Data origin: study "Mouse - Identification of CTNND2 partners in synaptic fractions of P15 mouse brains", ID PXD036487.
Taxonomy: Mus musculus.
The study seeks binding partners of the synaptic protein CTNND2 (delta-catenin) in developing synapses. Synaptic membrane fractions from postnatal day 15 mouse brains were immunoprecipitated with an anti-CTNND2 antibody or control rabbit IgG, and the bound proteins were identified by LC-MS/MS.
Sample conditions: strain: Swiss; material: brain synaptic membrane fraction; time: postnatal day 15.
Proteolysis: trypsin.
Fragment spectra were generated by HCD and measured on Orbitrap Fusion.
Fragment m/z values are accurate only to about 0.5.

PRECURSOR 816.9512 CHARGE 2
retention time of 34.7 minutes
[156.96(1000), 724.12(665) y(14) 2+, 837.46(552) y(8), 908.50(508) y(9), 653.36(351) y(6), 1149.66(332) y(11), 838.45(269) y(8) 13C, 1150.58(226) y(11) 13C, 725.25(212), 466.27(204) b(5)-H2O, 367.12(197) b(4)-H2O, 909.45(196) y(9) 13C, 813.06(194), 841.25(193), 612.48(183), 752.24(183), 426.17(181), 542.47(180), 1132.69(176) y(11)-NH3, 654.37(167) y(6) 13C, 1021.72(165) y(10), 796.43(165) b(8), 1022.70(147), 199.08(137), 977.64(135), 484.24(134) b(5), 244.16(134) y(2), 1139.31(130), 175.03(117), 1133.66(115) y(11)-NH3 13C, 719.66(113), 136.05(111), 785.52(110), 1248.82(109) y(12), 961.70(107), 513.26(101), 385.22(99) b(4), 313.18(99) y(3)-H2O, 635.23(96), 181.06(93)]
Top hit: ADPTVQLAPSPPKSPK (prob. 99%)
PTMs: none
Formula: C73H121N19O23
Calculated monoisotopic mass: 1631.8883 Da
Share of listed intensity explained: 57%
Bond coverage: 8 of 15
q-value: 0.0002
From protein: Protein piccolo (Pclo, Q9QYX7)
Protein positions: 3536-3551